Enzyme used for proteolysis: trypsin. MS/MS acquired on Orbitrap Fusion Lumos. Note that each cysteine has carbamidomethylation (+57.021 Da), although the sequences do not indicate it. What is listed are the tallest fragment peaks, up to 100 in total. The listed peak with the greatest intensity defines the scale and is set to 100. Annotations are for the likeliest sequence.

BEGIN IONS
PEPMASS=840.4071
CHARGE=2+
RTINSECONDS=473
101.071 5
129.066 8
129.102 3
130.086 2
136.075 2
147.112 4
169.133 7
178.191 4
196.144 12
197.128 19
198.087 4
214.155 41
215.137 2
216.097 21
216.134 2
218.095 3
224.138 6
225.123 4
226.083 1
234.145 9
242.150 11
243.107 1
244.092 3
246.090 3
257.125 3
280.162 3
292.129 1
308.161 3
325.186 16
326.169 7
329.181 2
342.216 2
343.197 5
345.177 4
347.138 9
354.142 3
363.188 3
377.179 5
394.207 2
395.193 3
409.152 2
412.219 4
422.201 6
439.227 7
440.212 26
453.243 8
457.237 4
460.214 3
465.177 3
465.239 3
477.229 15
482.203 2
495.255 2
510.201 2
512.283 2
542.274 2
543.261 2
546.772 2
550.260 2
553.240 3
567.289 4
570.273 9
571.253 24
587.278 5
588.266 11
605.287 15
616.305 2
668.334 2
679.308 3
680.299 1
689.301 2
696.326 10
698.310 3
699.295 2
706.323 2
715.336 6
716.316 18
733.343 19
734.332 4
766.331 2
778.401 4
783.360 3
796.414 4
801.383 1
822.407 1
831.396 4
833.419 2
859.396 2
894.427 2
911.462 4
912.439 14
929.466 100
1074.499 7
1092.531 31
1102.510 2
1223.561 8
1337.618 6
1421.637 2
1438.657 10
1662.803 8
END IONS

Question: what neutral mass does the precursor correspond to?
Mass (neutral) 1678.800 Da, computed as (m/z − 1.00728) × 2.

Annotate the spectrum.
y1 = 147.11, y2 = 234.15, y3 = 363.19, y4 = 477.23, y5 = 605.29, y6 = 733.34, y8 = 929.47, y8++ = 465.24, y9 = 1092.53, y9++ = 546.77, y10 = 1223.56, y11 = 1337.62, y12 = 1438.66, b2 = 242.15, b3 = 343.20, b4 = 457.24, y1-H2O = 129.10, y1-NH3 = 130.09, y2-H2O = 216.13, y3-H2O = 345.18, y5-H2O = 587.28, y5-NH3 = 588.27, y6-H2O = 715.34, y6-NH3 = 716.32, y8-H2O = 911.46, y8-NH3 = 912.44, y12-NH3 = 1421.64, b2-H2O = 224.14, b2-NH3 = 225.12, b3-H2O = 325.19, b3-NH3 = 326.17, b4-H2O = 439.23, b4-NH3 = 440.21, b5-H2O = 570.27, b5-NH3 = 571.25, a1 = 101.07, a2 = 214.16, p-H2O++ = 831.40, internal PV-CO = 169.13, internal PV = 197.13, internal TN-H2O = 198.09, internal IT = 215.14, internal TN = 216.10, internal NM-CO = 218.10, internal NE-H2O = 226.08, internal QN = 243.11, internal NE = 244.09, internal NM = 246.09, internal QQ = 257.13, internal ITN = 329.18, internal TNM = 347.14, internal NMY = 409.15, internal PVQQ = 453.24, internal TNMY = 510.20, internal PVQQN = 567.29, internal PVQQNE = 696.33, imm Y = 136.08

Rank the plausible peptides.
{"QITNMYPVQQNESK": "very high"}